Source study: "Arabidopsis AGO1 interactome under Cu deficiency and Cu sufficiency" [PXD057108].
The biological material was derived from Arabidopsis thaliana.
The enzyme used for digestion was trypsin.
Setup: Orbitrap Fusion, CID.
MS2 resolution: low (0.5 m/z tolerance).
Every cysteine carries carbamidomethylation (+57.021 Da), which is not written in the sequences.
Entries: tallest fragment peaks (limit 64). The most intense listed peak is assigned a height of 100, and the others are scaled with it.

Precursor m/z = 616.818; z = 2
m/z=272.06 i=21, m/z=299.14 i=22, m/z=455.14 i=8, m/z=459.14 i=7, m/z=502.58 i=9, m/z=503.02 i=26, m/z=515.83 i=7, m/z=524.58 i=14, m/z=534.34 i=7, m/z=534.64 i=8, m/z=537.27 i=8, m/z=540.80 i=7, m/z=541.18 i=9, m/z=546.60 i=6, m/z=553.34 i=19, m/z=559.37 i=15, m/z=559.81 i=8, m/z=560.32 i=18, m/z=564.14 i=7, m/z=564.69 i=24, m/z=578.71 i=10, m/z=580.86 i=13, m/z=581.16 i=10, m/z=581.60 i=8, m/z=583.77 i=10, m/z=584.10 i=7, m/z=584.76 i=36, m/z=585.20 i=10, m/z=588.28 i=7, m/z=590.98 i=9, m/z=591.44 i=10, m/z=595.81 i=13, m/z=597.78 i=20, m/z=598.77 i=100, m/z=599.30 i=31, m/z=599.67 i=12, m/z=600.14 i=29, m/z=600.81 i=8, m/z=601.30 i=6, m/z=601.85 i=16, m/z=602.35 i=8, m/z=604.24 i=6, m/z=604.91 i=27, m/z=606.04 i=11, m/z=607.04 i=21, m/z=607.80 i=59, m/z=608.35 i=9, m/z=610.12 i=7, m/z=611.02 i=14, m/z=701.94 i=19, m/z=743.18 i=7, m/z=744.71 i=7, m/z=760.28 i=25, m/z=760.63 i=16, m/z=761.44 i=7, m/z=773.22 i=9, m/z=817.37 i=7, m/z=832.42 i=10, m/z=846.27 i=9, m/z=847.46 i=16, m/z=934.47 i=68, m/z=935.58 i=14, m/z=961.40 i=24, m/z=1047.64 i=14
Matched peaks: 272.06 y2+, 299.14 b3+, 455.14 b5-H2O+, 553.34 b6-NH3+, 559.81 y10++, 607.80 p-H2O++, 760.28 y6+, 846.27 b8+, 847.46 y7+, 934.47 y8+, 935.58 y8+ 13C, 961.40 b9+, 1047.64 y9+
Sequences that fit: {"NAISSPYIDPR": 0.99}
PTMs: none | Formula: C54H85N15O18 | Theoretical neutral mass: 1231.6197 Da | Observed mass: 1231.621 Da | Residues whose order the peaks leave open: P6-I8, P10-R11